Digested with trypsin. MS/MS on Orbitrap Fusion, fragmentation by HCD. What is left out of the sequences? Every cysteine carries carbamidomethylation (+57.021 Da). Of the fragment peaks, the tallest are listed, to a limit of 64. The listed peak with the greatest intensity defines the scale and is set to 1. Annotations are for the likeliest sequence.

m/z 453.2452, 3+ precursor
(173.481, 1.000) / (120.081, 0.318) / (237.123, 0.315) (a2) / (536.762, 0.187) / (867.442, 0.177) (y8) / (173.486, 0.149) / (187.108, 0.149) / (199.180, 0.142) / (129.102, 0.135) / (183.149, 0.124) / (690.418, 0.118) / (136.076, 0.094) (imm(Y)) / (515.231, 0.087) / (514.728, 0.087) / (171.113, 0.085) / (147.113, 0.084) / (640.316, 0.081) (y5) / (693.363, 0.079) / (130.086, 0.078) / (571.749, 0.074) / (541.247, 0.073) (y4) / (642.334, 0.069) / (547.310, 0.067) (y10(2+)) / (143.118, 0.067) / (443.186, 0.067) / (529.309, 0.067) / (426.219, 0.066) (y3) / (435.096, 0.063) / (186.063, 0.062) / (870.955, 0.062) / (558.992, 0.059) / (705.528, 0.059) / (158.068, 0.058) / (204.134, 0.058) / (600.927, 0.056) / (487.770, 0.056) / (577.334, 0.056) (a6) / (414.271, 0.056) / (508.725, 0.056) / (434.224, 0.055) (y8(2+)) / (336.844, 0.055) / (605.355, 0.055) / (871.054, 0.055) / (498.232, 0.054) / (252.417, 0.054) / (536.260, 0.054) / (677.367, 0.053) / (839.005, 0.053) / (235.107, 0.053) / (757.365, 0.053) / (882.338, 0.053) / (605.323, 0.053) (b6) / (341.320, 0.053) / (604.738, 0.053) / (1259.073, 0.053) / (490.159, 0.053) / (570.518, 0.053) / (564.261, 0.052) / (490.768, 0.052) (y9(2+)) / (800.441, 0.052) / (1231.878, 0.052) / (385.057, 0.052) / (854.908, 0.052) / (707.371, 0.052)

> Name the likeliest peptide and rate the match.
* TYIIGGIVDHNR (99%)